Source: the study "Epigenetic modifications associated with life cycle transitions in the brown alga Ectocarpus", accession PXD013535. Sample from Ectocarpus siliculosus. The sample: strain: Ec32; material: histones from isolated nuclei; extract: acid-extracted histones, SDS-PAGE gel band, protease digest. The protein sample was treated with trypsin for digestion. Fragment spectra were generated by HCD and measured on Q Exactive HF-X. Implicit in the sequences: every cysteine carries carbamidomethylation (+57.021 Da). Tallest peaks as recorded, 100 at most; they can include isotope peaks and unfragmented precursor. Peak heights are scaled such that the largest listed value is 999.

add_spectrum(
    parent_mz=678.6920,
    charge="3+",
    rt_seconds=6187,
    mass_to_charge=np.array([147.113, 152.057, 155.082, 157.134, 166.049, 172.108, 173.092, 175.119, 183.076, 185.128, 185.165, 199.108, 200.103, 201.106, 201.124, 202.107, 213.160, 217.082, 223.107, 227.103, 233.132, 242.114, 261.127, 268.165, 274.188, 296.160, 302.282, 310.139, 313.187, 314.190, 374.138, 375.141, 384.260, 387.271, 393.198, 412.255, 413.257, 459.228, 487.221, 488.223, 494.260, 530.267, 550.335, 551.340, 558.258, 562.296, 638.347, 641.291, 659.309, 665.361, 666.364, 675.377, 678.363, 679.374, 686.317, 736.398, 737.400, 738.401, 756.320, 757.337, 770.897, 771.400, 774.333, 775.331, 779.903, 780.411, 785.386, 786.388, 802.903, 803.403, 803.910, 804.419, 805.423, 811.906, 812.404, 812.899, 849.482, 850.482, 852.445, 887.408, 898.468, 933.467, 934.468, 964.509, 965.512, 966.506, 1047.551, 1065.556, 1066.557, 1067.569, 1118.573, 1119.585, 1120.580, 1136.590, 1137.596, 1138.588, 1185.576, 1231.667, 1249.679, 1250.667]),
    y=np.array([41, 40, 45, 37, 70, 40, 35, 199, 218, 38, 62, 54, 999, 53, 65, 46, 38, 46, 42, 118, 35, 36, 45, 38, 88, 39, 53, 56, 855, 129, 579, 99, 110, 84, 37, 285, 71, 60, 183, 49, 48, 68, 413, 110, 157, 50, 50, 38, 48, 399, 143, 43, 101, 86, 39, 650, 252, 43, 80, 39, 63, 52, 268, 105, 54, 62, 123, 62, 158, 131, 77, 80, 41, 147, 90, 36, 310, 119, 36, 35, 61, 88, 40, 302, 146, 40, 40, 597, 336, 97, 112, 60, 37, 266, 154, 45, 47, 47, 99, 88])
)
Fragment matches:
- 155.082: int. AT-H2O
- 157.134: int. LA-CO
- 172.108: a2+
- 173.092: int. AT
- 175.119: y1+
- 183.076: b2-NH3+
- 185.128: int. LA
- 185.165: int. LV-CO
- 199.108: int. PE-CO
- 200.103: b2+
- 201.106: b2+ isotope
- 213.160: int. LV
- 217.082: int. TD
- 227.103: int. PE
- 233.132: int. M[+15.9949]L-CO
- 261.127: int. M[+15.9949]L
- 274.188: y2+
- 296.160: b3-NH3+
- 313.187: b3+
- 314.190: b3+ isotope
- 374.138: int. PEM[+15.9949]
- 375.141: int. PEM[+15.9949] isotope
- 384.260: a4+
- 387.271: y3+
- 412.255: b4+
- 413.257: b4+ isotope
- 487.221: int. PEM[+15.9949]L
- 488.223: int. PEM[+15.9949]L isotope
- 550.335: y4+
- 551.340: y4+ isotope
- 558.258: int. PEM[+15.9949]LA
- 638.347: b6+
- 659.309: int. PEM[+15.9949]LAT
- 665.361: y5+
- 666.364: y5+ isotope
- 736.398: y6+
- 737.400: y6+ isotope
- 738.401: y6+ 2nd isotope
- 779.903: y14-CH4SO++
- 780.411: y14-CH4SO++ isotope
- 785.386: b7+
- 786.388: b7+ isotope
- 802.903: y14-H2O++
- 803.403: y14-H2O++ isotope
- 803.910: y14-H2O++ 2nd isotope
- 804.419: y14-H2O++ 3rd isotope
- 811.906: y14++
- 812.404: y14++ isotope
- 812.899: y14++ 2nd isotope
- 849.482: y7+
- 850.482: y7+ isotope
- 898.468: b8+
- 964.509: y8+
- 965.512: y8+ isotope
- 1047.551: y9-H2O+
- 1065.556: y9+
- 1066.557: y9+ isotope
- 1067.569: y9+ 2nd isotope
- 1118.573: y10-H2O+
- 1119.585: y10-H2O+ isotope
- 1120.580: y10-H2O+ 2nd isotope
- 1136.590: y10+
- 1137.596: y10+ isotope
- 1185.576: b11+
- 1231.667: y11-H2O+
- 1249.679: y11+
Candidate peptides:
1. AQLVPEM[+15.9949]LATDLADYLVR (very strong)
Modifications: oxidation on M7 | Calculated mass: 2033.0503 Da | Error: +1.9 ppm | Bond coverage: 15 of 17 | Taxon: Ectocarpus siliculosus | Stretches of unproven order: A1-Q2, P5-E6